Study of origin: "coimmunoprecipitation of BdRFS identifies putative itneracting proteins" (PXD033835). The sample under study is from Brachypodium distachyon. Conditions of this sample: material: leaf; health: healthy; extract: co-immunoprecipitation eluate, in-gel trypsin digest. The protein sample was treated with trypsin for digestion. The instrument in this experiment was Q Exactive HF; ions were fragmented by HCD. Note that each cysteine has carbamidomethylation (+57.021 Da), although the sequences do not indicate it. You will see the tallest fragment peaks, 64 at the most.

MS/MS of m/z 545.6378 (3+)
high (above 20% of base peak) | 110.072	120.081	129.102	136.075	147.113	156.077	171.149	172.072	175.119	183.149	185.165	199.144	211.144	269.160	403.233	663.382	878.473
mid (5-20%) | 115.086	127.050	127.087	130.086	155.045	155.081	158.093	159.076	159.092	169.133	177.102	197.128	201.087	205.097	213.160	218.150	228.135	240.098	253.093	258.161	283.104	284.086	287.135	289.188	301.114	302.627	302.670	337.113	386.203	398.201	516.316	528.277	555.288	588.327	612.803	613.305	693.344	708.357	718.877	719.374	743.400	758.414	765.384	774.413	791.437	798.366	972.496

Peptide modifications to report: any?
None.

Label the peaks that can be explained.
110.072 immonium H, 120.081 immonium F, 156.077 y1, 171.149 a2, 199.144 b2, 269.160 y2, 398.201 y3, 555.288 y9++, 612.803 y10++, 613.305 y10++ isotope, 663.382 b6, 718.877 y12++, 719.374 y12++ isotope

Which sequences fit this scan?
VVLVDHADFLKELH (99%)

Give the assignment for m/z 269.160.
It is y2 at m/z 269.160: the last 2 residues (LH), charge 1+.

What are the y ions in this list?
y1, y2, y3, y9, y10 and y12.